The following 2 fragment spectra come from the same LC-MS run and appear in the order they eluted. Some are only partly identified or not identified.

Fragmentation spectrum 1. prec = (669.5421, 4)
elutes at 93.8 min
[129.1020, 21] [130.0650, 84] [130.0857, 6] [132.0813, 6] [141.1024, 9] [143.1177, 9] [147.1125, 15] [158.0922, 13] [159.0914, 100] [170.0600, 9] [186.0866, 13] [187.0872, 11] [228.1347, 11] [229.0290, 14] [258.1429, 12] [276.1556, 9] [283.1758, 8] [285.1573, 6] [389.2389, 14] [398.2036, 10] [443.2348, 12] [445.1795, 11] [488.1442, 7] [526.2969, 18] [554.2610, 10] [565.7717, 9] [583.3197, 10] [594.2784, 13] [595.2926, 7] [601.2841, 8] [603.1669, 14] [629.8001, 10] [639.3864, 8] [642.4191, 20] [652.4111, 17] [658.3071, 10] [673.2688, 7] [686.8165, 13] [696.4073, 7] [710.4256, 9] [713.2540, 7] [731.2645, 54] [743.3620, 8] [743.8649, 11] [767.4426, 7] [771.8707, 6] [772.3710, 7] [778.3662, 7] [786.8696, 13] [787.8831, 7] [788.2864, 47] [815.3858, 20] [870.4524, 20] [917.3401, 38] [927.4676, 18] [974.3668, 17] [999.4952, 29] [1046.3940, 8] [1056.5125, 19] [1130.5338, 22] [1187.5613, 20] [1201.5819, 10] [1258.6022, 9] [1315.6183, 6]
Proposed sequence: KPDC(cam)DDWESGLNAMEC(cam)ALH(cam)LEK (35%); (cam)-KPDC(cam)DDWESGLNAMEC(cam)ALHLEK (15%); K(cam)PDC(cam)DDWESGLNAMEC(cam)ALHLEK (10%); KPDC(cam)DDWESGLNAME(cam)C(cam)ALHLEK (5%)
The fragments leave the site open.
Ions assigned for the leading candidate:
[129.1020, 21] [y1-H2O] [130.0650, 84] [none] [130.0857, 6] [y1-NH3] [132.0813, 6] [none] [141.1024, 9] [none] [143.1177, 9] [none] [147.1125, 15] [y1] [158.0922, 13] [int(NA-CO)] [159.0914, 100] [immonium W] [170.0600, 9] [none] [186.0866, 13] [int(NA)] [187.0872, 11] [none] [228.1347, 11] [int(LN)] [229.0290, 14] [none] [258.1429, 12] [y2-H2O] [276.1556, 9] [y2] [283.1758, 8] [none] [285.1573, 6] [int(GLN)] [389.2389, 14] [y3] [398.2036, 10] [none] [443.2348, 12] [none] [445.1795, 11] [none] [488.1442, 7] [int(PDC(cam)D)] [526.2969, 18] [none] [554.2610, 10] [none] [565.7717, 9] [none] [583.3197, 10] [y4] [594.2784, 13] [y9(2+)] [595.2926, 7] [none] [601.2841, 8] [none] [603.1669, 14] [int(PDC(cam)DD)] [629.8001, 10] [y10(2+)] [639.3864, 8] [none] [642.4191, 20] [none] [652.4111, 17] [none] [658.3071, 10] [none] [673.2688, 7] [none] [686.8165, 13] [y11(2+)] [696.4073, 7] [y5] [710.4256, 9] [none] [713.2540, 7] [b6-H2O] [731.2645, 54] [b6] [743.3620, 8] [y12(2+)] [743.8649, 11] [y12(2+) M+1] [767.4426, 7] [y6] [771.8707, 6] [y13(2+)] [772.3710, 7] [y13(2+) M+1] [778.3662, 7] [none] [786.8696, 13] [none] [787.8831, 7] [none] [788.2864, 47] [none] [815.3858, 20] [y14(2+)] [870.4524, 20] [none] [917.3401, 38] [b7] [927.4676, 18] [y7] [974.3668, 17] [none] [999.4952, 29] [none] [1046.3940, 8] [b8] [1056.5125, 19] [y8] [1130.5338, 22] [none] [1187.5613, 20] [y9] [1201.5819, 10] [none] [1258.6022, 9] [y10] [1315.6183, 6] [none]

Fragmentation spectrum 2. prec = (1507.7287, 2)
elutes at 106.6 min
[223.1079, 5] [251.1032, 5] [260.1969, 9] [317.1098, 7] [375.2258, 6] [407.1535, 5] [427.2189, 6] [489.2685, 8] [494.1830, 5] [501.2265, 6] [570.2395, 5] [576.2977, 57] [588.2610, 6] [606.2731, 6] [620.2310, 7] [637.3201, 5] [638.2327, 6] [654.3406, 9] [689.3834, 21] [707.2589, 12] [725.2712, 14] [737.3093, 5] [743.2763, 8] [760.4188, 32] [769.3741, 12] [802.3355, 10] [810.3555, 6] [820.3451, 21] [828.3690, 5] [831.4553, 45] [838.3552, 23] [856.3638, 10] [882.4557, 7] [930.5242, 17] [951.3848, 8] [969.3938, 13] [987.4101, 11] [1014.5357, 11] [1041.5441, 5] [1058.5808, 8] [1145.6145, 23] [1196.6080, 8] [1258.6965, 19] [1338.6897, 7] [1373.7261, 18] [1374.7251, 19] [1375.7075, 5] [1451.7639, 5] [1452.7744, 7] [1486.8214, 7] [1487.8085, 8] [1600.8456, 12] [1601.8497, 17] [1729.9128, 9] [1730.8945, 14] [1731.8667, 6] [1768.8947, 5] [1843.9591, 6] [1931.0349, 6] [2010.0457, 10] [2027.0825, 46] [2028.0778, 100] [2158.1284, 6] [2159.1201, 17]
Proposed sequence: SYSSSSGSLMPSLEN(deam)LDLSQVAAISNDLK (90%)
Theoretical neutral mass: 3013.4438 Da; Explained intensity: 70%; Bonds covered: 21 of 28; Order not fixed by the main ion series: S1-Y2, S3-S8, L28-K29
Ions assigned:
[223.1079, 5] [a2] [251.1032, 5] [b2] [260.1969, 9] [y2] [317.1098, 7] [int(SND)] [375.2258, 6] [y3] [407.1535, 5] [b4-H2O] [427.2189, 6] [int(PSLE)] [489.2685, 8] [y4] [494.1830, 5] [b5-H2O] [501.2265, 6] [none] [570.2395, 5] [none] [576.2977, 57] [y5] [588.2610, 6] [none] [606.2731, 6] [none] [620.2310, 7] [none] [637.3201, 5] [none] [638.2327, 6] [b7-H2O] [654.3406, 9] [none] [689.3834, 21] [y6] [707.2589, 12] [none] [725.2712, 14] [b8-H2O] [737.3093, 5] [none] [743.2763, 8] [b8] [760.4188, 32] [y7] [769.3741, 12] [none] [802.3355, 10] [none] [810.3555, 6] [none] [820.3451, 21] [none] [828.3690, 5] [a9] [831.4553, 45] [y8] [838.3552, 23] [b9-H2O] [856.3638, 10] [b9] [882.4557, 7] [none] [930.5242, 17] [y9] [951.3848, 8] [none] [969.3938, 13] [b10-H2O] [987.4101, 11] [b10] [1014.5357, 11] [y19(2+)] [1041.5441, 5] [y10-NH3] [1058.5808, 8] [y10] [1145.6145, 23] [y11] [1196.6080, 8] [none] [1258.6965, 19] [y12] [1338.6897, 7] [none] [1373.7261, 18] [y13] [1374.7251, 19] [y13 M+1] [1375.7075, 5] [none] [1451.7639, 5] [none] [1452.7744, 7] [none] [1486.8214, 7] [y14] [1487.8085, 8] [none] [1600.8456, 12] [none] [1601.8497, 17] [y15] [1729.9128, 9] [none] [1730.8945, 14] [y16] [1731.8667, 6] [none] [1768.8947, 5] [none] [1843.9591, 6] [y17] [1931.0349, 6] [y18] [2010.0457, 10] [y19-H2O] [2027.0825, 46] [none] [2028.0778, 100] [y19] [2158.1284, 6] [none] [2159.1201, 17] [y20]

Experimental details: The sample analysed here came from Homo sapiens. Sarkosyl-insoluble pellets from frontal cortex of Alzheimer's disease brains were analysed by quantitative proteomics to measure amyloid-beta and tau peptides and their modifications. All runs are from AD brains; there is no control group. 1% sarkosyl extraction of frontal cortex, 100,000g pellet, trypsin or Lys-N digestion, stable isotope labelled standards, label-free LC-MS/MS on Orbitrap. The sample: material: frontal cortex; clinical group: Alzheimer's disease. Digested with trypsin. Precursors were fragmented using HCD; instrument: Orbitrap Eclipse.